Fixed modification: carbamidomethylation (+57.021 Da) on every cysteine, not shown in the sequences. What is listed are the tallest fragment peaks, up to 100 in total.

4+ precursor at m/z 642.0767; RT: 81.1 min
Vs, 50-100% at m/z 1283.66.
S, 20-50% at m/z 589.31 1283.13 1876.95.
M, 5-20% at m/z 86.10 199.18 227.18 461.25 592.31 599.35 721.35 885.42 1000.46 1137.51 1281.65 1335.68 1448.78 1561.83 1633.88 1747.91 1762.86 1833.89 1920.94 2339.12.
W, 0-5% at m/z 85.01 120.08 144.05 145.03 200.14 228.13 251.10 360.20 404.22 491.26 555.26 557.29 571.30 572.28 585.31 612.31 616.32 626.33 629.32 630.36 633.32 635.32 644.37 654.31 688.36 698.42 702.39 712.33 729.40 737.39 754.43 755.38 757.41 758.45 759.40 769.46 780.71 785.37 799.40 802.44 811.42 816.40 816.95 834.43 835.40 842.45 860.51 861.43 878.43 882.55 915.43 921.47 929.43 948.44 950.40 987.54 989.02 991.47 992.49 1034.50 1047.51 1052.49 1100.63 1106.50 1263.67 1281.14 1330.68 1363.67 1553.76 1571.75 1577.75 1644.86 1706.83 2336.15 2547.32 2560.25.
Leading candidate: LIAAESFAGQDVLIHDPAEFEHR
Confidence: strong
Chemical formula: C115H173N31O36
Monoisotopic mass: 2564.2660 Da
Mass error: +4.6 ppm
Measured neutral mass: 2564.278 Da
Assigned peaks:
86.10	immonium L/I
120.08	immonium F
199.18	a2
227.18	b2
842.45	b9-H2O
885.42	y7
1000.46	y8
1034.50	y18^2
1137.51	y9
1363.67	y11
1762.86	y15
1833.89	y16
2339.12	y21

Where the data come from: Species of origin: Pseudomonas fluorescens. Sample details: material: cells; medium: BHI broth; time: 24 h growth; extract: whole-cell lysate, tryptic digest. Proteins were digested with trypsin. The peptides were measured on TripleTOF 6600.